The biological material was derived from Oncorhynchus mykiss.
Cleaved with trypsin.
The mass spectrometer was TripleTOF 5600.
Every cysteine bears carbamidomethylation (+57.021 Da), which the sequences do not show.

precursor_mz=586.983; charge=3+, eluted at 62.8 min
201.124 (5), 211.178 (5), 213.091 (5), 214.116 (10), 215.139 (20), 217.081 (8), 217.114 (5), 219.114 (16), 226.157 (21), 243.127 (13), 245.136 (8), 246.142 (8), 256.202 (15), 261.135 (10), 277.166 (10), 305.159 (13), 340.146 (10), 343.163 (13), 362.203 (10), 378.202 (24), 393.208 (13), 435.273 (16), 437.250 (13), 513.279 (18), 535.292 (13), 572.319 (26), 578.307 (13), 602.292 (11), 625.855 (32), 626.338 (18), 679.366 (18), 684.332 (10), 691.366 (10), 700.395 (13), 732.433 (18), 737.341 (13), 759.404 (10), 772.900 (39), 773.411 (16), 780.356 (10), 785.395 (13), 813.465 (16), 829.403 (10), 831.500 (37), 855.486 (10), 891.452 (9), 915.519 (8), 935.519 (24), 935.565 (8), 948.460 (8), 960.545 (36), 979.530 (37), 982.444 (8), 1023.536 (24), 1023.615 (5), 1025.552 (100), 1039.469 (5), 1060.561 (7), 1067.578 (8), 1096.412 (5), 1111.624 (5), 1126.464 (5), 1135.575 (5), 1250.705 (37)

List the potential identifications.
TLYMPKPDIQHLFR
Assignment confidence: 99%

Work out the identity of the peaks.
[(1025.552, "y8"), (772.900, "y12^2"), (1250.705, "y10"), (625.855, "y10^2"), (572.319, "y4"), (378.202, "b3"), (215.139, "b2"), (513.279, "y8^2"), (813.465, "y6"), (435.273, "y3"), (305.159, "y2-17"), (700.395, "y5"), (691.366, "y11^2")]